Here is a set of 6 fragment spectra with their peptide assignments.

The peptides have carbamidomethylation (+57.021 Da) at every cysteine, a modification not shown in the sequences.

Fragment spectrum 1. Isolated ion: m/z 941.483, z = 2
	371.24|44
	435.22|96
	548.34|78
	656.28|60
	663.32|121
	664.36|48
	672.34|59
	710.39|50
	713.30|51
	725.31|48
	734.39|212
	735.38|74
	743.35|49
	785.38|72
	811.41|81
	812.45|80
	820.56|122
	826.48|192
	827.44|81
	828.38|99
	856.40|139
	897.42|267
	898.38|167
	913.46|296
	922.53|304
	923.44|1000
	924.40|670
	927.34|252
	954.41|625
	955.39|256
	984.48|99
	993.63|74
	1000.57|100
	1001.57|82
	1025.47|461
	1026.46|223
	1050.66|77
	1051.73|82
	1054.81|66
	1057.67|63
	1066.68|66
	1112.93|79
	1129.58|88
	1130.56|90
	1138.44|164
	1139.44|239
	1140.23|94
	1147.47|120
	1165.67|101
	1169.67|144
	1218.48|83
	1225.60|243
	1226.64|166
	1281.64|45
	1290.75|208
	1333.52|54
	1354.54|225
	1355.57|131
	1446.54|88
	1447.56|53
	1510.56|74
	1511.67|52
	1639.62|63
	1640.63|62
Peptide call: IQEGVESLAGYADIFLR as its M+1 isotope - good, 85%
Calculated mass: 1879.9680 Da
Residues whose order the peaks leave open: I1-Q2, G4-V5, F15-R17
Marked peaks:
371.24,b3
435.22,y3
548.34,y4
656.28,b6
663.32,y5
664.36,y5 iso1
725.31,b7-H2O
734.39,y6
735.38,y6 iso1
743.35,b7
811.41,y15-H2O 2+
820.56,y15 2+
828.38,a8
856.40,b8
897.42,y7
898.38,y7 iso1
927.34,b9
954.41,y8
955.39,y8 iso1
984.48,b10
1025.47,y9
1026.46,y9 iso1
1129.58,b11-H2O
1130.56,b11-NH3
1138.44,y10
1147.47,b11
1218.48,b12
1225.60,y11
1226.64,y11 iso1
1333.52,b13
1354.54,y12
1355.57,y12 iso1
1446.54,b14
1447.56,b14 iso1
1639.62,y15
1640.63,y15 iso1

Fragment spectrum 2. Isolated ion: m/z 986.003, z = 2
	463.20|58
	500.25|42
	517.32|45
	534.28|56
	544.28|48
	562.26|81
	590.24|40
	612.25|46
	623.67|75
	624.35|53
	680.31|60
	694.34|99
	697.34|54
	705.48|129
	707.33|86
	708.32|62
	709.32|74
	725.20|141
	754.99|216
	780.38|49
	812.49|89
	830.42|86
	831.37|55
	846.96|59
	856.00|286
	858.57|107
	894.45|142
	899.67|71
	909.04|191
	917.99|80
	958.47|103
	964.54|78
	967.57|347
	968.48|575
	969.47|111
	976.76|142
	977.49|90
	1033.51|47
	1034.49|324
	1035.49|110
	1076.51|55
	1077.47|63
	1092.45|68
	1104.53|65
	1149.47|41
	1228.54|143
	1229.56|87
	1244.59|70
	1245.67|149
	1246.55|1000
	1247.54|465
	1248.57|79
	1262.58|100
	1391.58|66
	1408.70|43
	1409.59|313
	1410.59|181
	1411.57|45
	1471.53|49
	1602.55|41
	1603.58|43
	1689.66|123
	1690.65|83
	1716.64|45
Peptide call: FLSDVYPDGFK(+8.01)GHMLTK(+8.01) - firm, 99%
Calculated mass: 1969.9943 Da
Residues whose order the peaks leave open: F1-L2, S3-D4, G12-H13
Marked peaks:
463.20,b4
500.25,y4
534.28,a5
544.28,b5-H2O
562.26,b5
623.67,y11 2+
694.34,y6
697.34,a6
705.48,y12 2+
707.33,b6-H2O
725.20,b6
754.99,y13 2+
812.49,y14 2+ or y7-H2O
830.42,y7
831.37,y7 iso1
846.96,y15-H2O 2+
856.00,y15 2+
858.57,b15 2+
909.04,b16 2+
976.76,precursor-H2O 2+
977.49,y8
1034.49,y9
1035.49,y9 iso1
1149.47,y10
1228.54,y11-H2O
1246.55,y11
1247.54,y11 iso1
1391.58,y12-H2O
1409.59,y12
1410.59,y12 iso1
1471.53,b13
1602.55,b14
1603.58,b14 iso1

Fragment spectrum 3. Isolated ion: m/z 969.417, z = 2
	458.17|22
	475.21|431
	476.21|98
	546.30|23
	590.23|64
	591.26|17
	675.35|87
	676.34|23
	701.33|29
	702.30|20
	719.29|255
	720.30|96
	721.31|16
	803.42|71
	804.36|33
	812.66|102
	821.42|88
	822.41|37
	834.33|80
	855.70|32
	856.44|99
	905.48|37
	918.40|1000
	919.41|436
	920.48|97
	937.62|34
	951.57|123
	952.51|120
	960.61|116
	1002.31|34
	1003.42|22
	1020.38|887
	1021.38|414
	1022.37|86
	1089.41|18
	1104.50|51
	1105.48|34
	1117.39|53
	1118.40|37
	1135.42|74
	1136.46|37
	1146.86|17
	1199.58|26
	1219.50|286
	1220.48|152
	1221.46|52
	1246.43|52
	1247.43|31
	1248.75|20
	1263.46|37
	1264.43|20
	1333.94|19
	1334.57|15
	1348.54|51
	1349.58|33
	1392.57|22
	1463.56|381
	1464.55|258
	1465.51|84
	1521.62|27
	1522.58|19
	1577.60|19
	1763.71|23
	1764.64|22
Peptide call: IFREEQN(+0.98)GEDEDGGWR - firm, 99%
Calculated mass: 1936.8187 Da
Residues whose order the peaks leave open: I1-R3, G8-E9
Marked peaks:
458.17,y4-NH3
475.21,y4
476.21,y4 iso1
546.30,b4
590.23,y5
591.26,y5 iso1
675.35,b5
676.34,b5 iso1
701.33,y6-H2O
719.29,y6
720.30,y6 iso1
803.42,b6
804.36,b6 iso1
834.33,y7
918.40,b7
919.41,b7 iso1
960.61,precursor-H2O 2+
1002.31,y9-H2O
1020.38,y9
1021.38,y9 iso1
1104.50,b9
1105.48,b9 iso1
1117.39,y10-H2O
1135.42,y10
1136.46,y10 iso1
1219.50,b10
1220.48,b10 iso1
1246.43,y11-NH3
1247.43,y11-NH3 iso1
1263.46,y11
1264.43,y11 iso1
1348.54,b11
1349.58,b11 iso1
1392.57,y12
1463.56,b12
1464.55,b12 iso1
1521.62,y13
1522.58,y13 iso1
1577.60,b14
1763.71,b15
1764.64,b15 iso1

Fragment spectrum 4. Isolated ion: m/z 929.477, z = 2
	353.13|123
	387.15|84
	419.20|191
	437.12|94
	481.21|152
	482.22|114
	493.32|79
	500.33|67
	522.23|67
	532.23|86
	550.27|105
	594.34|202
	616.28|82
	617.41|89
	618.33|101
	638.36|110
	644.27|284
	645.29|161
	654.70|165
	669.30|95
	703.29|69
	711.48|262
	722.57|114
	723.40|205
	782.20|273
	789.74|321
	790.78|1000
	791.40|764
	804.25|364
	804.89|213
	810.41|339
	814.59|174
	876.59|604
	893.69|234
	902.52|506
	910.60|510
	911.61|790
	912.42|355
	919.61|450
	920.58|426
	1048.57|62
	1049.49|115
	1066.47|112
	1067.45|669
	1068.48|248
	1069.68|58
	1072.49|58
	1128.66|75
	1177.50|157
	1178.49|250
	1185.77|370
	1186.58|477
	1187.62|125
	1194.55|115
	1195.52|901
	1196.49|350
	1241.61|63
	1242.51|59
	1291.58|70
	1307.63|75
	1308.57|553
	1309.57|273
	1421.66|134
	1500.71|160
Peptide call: YSWLLQEQSETATK(+8.01)R(+10.01) - firm, 99%
Calculated mass: 1856.9387 Da
Residues whose order the peaks leave open: Y1-S2, E7-Q8, A12-R15
Marked peaks:
419.20,b3-H2O
437.12,b3
493.32,y4
522.23,a4
532.23,b4-H2O
550.27,b4
594.34,y5
654.70,y11 2+
711.48,y12 2+
723.40,y6
791.40,b6
804.25,y13 2+
810.41,y7
1048.57,b8
1049.49,y9-H2O
1067.45,y9
1068.48,y9 iso1
1177.50,y10-H2O
1178.49,y10-NH3
1195.52,y10
1196.49,y10 iso1
1291.58,y11-NH3
1308.57,y11
1309.57,y11 iso1
1421.66,y12

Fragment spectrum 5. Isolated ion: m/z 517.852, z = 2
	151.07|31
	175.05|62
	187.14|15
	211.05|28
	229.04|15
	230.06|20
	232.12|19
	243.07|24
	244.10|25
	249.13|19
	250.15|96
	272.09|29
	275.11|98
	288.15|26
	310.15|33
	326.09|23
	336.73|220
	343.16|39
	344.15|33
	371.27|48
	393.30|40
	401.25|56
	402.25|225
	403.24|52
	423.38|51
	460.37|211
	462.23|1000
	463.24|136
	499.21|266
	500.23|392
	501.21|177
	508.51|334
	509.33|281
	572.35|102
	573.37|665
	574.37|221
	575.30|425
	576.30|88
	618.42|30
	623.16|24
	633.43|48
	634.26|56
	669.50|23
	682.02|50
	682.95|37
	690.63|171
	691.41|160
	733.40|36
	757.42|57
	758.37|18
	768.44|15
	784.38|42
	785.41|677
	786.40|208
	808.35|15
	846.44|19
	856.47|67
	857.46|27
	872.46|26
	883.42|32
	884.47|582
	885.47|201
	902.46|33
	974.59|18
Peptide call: R(+6.02)ALDIPLVK(+4.03) - firm, 99%
Calculated mass: 1033.6893 Da
Residues whose order the peaks leave open: L3-D4
Marked peaks:
151.07,y1
232.12,y2-H2O
250.15,y2
336.73,b6 2+
401.25,y7 2+
460.37,y4
462.23,b4
463.24,b4 iso1
508.51,precursor-H2O 2+
573.37,y5
574.37,y5 iso1
575.30,b5
576.30,b5 iso1
757.42,a7
768.44,b7-NH3
784.38,y7-NH3
785.41,b7
786.40,b7 iso1
856.47,a8
872.46,y8
884.47,b8
885.47,b8 iso1

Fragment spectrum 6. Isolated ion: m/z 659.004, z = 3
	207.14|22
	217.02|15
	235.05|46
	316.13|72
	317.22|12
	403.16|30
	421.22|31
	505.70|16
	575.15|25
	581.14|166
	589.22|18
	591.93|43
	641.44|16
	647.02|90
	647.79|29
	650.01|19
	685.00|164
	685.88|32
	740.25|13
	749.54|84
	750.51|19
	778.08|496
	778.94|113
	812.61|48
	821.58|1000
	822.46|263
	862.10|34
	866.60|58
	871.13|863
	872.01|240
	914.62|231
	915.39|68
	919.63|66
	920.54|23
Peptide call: FSVSGEGEGDATYGK(+8.01)LTLK(+8.01) - good, 90%
Calculated mass: 1973.9917 Da
Residues whose order the peaks leave open: G7-E8, G9-K19
Marked peaks:
207.14,a2
235.05,b2
316.13,b3-H2O
403.16,b4-H2O
421.22,b4
581.14,y17 3+
591.93,y11 2+
685.00,y13 2+
749.54,y14 2+
778.08,y15 2+
812.61,y16-H2O 2+
821.58,y16 2+
862.10,y17-H2O 2+
871.13,y17 2+
914.62,y18 2+

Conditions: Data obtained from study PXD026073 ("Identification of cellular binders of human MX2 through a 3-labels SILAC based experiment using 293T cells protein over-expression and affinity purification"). The sample analysed here came from Homo sapiens. Digestion of the proteins employed trypsin. Instrument = LTQ Orbitrap Velos. Fragments were measured at unit resolution, so match them within 0.5 m/z.